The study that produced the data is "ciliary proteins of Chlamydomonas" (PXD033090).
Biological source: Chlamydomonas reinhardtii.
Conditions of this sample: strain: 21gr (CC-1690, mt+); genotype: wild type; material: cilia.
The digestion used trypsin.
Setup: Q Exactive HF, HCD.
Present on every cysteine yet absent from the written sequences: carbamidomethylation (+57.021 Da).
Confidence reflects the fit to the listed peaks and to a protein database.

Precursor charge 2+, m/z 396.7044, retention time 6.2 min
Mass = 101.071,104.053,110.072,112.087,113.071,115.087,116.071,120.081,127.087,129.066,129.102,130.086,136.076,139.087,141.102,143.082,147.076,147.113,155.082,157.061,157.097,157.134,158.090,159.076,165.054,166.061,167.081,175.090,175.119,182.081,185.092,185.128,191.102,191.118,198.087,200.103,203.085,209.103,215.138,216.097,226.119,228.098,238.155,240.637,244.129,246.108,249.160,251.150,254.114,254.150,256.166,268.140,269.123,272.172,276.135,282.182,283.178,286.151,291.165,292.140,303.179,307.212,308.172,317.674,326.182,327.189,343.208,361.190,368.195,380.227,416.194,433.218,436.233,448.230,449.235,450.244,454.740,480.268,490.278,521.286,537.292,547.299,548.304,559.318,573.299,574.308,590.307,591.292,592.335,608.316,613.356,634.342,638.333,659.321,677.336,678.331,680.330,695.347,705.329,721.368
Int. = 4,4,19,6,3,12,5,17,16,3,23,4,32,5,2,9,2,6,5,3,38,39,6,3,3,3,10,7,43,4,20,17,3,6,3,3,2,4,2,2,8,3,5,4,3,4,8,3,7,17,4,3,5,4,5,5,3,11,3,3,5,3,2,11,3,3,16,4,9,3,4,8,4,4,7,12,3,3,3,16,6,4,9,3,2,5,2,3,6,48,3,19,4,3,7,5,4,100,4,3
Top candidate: PSSAFQR, probability 99%
Mass error: +2.1 ppm; Bonds covered: 6 of 6; Taxon: Chlamydomonas reinhardtii; Precursor neutral mass: 791.394 Da
Interpreted peaks: immonium Q (101.071); immonium R-NH3 (112.087); immonium F (120.081); a2 (157.097); y1-NH3 (158.090); int(SA) (159.076); b2-H2O (167.081); y1 (175.119); b2 (185.092); int(SSA-H2O) (228.098); a3 (244.129); int(SSA) (246.108); b3-H2O (254.114); int(FQ) (276.135); y2-NH3 (286.151); y2 (303.179); y3-NH3 (433.218); y3 (450.244); y4 (521.286); y5-H2O (590.307); y5-NH3 (591.292); y5 (608.316); y6-H2O (677.336); y6 (695.347)